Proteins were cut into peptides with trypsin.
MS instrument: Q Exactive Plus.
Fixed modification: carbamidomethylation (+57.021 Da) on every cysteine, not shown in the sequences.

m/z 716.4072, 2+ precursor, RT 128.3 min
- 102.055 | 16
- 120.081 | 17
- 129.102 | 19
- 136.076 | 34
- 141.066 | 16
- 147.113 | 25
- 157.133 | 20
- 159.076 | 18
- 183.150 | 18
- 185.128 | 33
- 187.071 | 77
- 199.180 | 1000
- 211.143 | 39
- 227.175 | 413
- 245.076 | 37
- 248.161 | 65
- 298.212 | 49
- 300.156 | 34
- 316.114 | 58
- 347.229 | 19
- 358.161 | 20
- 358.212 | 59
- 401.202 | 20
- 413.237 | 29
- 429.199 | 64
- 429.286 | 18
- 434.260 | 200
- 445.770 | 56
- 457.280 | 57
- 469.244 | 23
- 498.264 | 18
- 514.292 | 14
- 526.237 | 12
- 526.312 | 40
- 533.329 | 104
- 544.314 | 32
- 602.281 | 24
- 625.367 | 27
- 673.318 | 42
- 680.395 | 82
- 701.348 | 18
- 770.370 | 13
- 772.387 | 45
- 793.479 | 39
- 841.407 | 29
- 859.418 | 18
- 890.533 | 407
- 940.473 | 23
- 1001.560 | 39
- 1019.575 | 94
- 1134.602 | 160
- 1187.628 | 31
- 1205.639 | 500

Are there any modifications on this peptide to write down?
No, none.

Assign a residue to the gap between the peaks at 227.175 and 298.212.
They sit 71.037 apart, and that matches alanine (A) (residue mass 71.037).

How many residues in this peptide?
Its length is 13 residues.

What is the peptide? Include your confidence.
LIADEPLFVSVTK - near certain

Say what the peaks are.
imm(E) = 102.055; imm(F) = 120.081; y1-H2O = 129.102; y1 = 147.113; internal-IA-CO = 157.133; internal-AD-CO = 159.076; internal-PL-CO = 183.150; internal-IA = 185.128; internal-AD = 187.071; a2 = 199.180; internal-PL = 211.143; b2 = 227.175; internal-DE = 245.076; y2 = 248.161; b3 = 298.212; internal-IAD = 300.156; internal-ADE = 316.114; y3 = 347.229; internal-PLF = 358.212; b4 = 413.237; internal-IADE = 429.199; y4 = 434.260; y8++ = 445.770; internal-PLFV = 457.280; y5 = 533.329; internal-PLFVS = 544.314; y6 = 680.395; y7 = 793.479; y8 = 890.533; y9-H2O = 1001.560; y9 = 1019.575; y10 = 1134.602; y11-H2O = 1187.628; y11 = 1205.639

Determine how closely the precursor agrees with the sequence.
The m/z calculates to 716.4083, so the error is -1.6 ppm.

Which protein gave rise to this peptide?
Uncharacterized protein (5578352, A0A1S4F4X2), residues 139 to 151.

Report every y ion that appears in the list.
y1, y2, y3, y4, y5, y6, y7, y8, y9, y10 and y11.

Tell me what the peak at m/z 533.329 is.
m/z 533.329 represents y5, namely the last 5 residues (VSVTK), charge 1+.